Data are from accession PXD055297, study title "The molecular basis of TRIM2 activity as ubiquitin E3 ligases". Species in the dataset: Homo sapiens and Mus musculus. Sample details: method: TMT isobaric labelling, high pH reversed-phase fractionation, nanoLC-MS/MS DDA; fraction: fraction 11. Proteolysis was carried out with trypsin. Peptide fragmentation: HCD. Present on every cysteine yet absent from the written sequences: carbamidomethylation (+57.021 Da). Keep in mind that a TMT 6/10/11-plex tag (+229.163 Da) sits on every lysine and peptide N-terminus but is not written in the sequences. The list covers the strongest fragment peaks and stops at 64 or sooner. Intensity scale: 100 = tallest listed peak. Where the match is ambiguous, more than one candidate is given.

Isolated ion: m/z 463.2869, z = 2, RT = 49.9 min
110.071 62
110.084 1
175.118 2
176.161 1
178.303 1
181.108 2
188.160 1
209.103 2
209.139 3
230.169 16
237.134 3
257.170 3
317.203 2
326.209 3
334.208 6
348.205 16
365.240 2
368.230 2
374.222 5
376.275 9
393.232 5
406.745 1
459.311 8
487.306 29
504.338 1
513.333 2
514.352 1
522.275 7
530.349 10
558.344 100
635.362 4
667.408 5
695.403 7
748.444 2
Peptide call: SGLAHVL
Reliability: 80%
Observed mass: 924.559 Da
Explained peaks: 110.071: imm(H), 181.108: AH-CO internal, 209.103: AH internal, 209.139: HV-CO internal, 230.169: whole tag, 237.134: HV internal, 317.203: b1, 348.205: b5++, 368.230: y3, 374.222: b2, 459.311: a3, 487.306: b3, 530.349: a4, 558.344: b4, 667.408: a5, 695.403: b5